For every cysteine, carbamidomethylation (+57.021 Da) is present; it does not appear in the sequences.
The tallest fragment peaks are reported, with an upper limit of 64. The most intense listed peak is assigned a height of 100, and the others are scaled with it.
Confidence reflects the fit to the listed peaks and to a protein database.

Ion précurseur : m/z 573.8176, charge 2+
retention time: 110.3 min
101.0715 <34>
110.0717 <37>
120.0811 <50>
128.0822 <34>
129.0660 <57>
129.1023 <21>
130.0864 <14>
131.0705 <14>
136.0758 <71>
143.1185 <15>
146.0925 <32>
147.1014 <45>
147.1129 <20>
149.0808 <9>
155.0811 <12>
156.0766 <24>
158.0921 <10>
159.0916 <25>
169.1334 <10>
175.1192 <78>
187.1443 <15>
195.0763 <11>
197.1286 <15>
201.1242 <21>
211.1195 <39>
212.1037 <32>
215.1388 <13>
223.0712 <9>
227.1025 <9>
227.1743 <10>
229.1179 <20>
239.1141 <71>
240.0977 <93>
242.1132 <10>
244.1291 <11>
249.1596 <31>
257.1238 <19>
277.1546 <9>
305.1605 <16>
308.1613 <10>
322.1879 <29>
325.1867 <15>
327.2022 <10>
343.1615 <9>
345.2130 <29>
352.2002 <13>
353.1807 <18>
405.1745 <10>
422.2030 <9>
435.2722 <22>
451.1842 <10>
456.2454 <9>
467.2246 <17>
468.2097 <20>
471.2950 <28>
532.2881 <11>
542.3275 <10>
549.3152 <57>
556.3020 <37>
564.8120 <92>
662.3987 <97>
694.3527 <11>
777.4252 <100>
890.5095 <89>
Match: QQLDLNLFR [99%]
Molecular formula: C51H83N15O15 | Calculated mass: 1145.6193 Da | Error: +1.2 ppm | Backbone bonds with an ion: 7 of 8 | Protein match: Dynein axonemal heavy chain 7 (CHLRE_05g244250v5, A0A2K3DSC5) | Species: Chlamydomonas reinhardtii | Precursor neutral mass: 1145.621 Da
Peak identities: 175.1192 y1, 322.1879 y2, 435.2722 y3, 549.3152 y4, 662.3987 y5, 777.4252 y6, 890.5095 y7, 257.1238 b2, 158.0921 y1-NH3, 305.1605 y2-NH3, 532.2881 y4-NH3, 239.1141 b2-H2O, 240.0977 b2-NH3, 352.2002 b3-H2O, 353.1807 b3-NH3, 467.2246 b4-H2O, 468.2097 b4-NH3, 694.3527 b6-H2O, 101.0715 a1, 564.8120 precursor-H2O(2+), 201.1242 internal LD-CO, 229.1179 internal LD, 343.1615 internal DLN, 456.2454 internal LDLN, 120.0811 imm(F)

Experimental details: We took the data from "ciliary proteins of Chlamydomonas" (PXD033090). Species sampled: Chlamydomonas reinhardtii. Conditions of this sample: strain: 21gr (CC-1690, mt+); genotype: wild type; material: cilia. The peptides result from digestion with trypsin. Fragmentation was carried out by HCD, with Q Exactive HF as the instrument.